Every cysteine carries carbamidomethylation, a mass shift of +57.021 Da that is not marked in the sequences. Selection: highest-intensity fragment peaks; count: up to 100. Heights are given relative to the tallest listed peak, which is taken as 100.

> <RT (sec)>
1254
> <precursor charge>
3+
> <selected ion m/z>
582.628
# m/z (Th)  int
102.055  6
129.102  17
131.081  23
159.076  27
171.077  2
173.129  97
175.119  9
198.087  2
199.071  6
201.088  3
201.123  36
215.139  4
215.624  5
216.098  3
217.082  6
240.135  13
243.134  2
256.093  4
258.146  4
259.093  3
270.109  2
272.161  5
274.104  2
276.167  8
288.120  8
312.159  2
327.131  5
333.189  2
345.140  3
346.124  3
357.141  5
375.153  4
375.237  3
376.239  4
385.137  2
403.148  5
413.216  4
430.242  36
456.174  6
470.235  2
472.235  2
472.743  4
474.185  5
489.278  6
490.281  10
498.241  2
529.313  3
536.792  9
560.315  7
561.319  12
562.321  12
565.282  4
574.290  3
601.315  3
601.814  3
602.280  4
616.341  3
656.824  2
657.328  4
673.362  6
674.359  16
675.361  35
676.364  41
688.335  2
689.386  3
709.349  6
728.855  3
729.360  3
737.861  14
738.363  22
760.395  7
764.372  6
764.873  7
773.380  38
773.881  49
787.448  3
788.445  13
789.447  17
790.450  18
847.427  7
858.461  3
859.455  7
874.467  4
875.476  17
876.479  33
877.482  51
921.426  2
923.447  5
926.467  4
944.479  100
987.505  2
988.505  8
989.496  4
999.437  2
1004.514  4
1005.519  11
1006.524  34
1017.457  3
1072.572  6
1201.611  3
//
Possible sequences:
1) SLAGSEEKPSSGSVPSAR - 99%
Formula: C71H120N22O29
Monoisotopic mass: 1744.8592 Da
Explained intensity: 48%
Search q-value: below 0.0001
Residues whose order the peaks leave open: S1-L2, S5-E6, S16-A17
What each peak is: imm E (102.055), a2 (173.129), y1 (175.119), internal-AGS-H2O (198.087), b2 (201.123), y4++ (215.624), internal-AGS (216.098), internal-GSE-H2O (256.093), b3 (272.161), internal-GSE (274.104), y3 (333.189), internal-AGSE (345.140), internal-SEE (346.124), internal-GSEE (403.148), y4-NH3 (413.216), y4 (430.242), y10++ (472.743), y5 (529.313), y11++ (536.792), y12++ (601.315), y12++ M+1 (601.814), y6 (616.341), y13-H2O++ (656.824), y13-H2O++ M+1 (657.328), y7 (673.362), y14++ (709.349), y15-H2O++ (728.855), y15-H2O++ M+1 (729.360), y15++ (737.861), y15++ M+1 (738.363), y8 (760.395), y16-H2O++ (764.372), y16-NH3++ (764.873), y16++ (773.380), y16++ M+1 (773.881), y9 (847.427), y10-H2O (926.467), y10 (944.479), y11 (1072.572), y12 (1201.611)
Probably co-isolated: SAESLNANVTR/2 at m/z 581.30, with b2 (159.076), y2 (276.167), b3 (288.120), b4 (375.153), y3 (375.237), y4 (489.278), y5 (560.315), b6 (602.280), y6 (674.359), y7 (787.448)

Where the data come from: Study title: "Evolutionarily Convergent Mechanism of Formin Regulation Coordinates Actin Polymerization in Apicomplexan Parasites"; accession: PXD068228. The biological material was derived from Toxoplasma gondii ME49. Enzymatic digestion was performed using trypsin. The experiment used Orbitrap Eclipse as its mass spectrometer.